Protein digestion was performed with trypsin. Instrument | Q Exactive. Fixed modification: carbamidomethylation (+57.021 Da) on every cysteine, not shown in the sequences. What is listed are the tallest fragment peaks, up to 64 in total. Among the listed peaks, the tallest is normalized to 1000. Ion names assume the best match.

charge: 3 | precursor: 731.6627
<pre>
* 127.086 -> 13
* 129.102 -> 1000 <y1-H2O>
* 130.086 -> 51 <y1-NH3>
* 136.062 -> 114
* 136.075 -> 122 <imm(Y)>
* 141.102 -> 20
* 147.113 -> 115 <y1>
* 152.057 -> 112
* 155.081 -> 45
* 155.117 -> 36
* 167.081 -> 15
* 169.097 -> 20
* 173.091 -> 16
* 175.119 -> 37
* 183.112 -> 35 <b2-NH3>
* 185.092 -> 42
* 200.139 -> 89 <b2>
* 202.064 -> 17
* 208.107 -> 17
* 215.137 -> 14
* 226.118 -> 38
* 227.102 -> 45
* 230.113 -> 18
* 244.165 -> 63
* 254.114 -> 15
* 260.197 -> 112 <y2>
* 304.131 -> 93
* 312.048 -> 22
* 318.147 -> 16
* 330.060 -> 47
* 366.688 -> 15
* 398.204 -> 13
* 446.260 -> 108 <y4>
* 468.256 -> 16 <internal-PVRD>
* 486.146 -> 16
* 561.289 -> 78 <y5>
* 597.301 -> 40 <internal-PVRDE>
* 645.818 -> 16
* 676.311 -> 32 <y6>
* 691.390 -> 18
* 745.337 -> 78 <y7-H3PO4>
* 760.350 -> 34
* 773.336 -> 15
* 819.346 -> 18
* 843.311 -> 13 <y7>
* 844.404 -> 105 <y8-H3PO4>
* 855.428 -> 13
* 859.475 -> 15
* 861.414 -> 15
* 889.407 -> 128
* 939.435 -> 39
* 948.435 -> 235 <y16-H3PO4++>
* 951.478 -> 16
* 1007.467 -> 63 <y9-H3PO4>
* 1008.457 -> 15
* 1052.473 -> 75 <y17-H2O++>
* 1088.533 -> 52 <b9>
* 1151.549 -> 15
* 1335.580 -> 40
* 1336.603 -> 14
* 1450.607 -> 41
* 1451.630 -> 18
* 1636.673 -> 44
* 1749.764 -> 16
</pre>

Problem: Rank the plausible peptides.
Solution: AKPVRDEYEYVS(+79.97)DDGELK
Confidence: secure
Runners-up: none

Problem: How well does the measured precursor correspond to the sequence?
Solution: The error is -0.5 ppm, given a calculated m/z of 731.6631.